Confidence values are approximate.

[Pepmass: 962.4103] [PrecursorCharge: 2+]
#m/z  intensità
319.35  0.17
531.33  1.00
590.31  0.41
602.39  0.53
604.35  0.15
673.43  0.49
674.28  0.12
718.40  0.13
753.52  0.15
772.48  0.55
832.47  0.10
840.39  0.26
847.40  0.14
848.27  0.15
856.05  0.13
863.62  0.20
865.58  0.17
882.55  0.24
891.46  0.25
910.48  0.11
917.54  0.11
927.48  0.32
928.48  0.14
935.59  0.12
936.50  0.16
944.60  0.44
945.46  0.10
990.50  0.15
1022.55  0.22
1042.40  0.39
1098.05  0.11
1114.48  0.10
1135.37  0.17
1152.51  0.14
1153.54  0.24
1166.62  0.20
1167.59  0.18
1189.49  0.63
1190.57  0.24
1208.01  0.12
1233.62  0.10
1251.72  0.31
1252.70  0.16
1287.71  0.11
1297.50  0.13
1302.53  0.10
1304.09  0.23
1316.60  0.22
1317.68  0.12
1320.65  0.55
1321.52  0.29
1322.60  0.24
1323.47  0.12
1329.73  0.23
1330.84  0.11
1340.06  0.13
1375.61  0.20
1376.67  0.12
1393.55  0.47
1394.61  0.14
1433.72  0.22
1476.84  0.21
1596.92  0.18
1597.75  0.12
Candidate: NVNYIMFDSSYGQDDR
Est. probability: 0.99
Modified residues: none
Molecular formula: C82H118N22O30S
Calculated monoisotopic mass: 1922.8105 Da
Mass error: -2.3 ppm
Intensity explained: 38%
Bond coverage: 10 of 15
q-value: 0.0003
Measured neutral mass: 1922.806 Da
Residues whose order the peaks leave open: N1-V2, G12-R16
Fragment assignments:
m/z 590.31: y5
m/z 604.35: b5
m/z 718.40: b6-NH3
m/z 753.52: y6
m/z 840.39: y7
m/z 856.05: y14 2+
m/z 865.58: b7-NH3
m/z 882.55: b7
m/z 910.48: y8-NH3
m/z 927.48: y8
m/z 928.48: y8 isotope
m/z 1042.40: y9
m/z 1153.54: b10-H2O
m/z 1189.49: y10
m/z 1190.57: y10 isotope
m/z 1302.53: y11-H2O
m/z 1316.60: b11-H2O
m/z 1317.68: b11-H2O isotope
m/z 1320.65: y11
m/z 1321.52: y11 isotope
m/z 1433.72: y12
m/z 1596.92: y13
m/z 1597.75: y13 isotope

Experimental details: The study's record names Bathymodiolus thermophilus and Bathymodiolus azoricus. Recorded for this sample: material: gill tissue. Proteins were proteolysed with trypsin. Expect fragment mass errors of up to 0.5 m/z.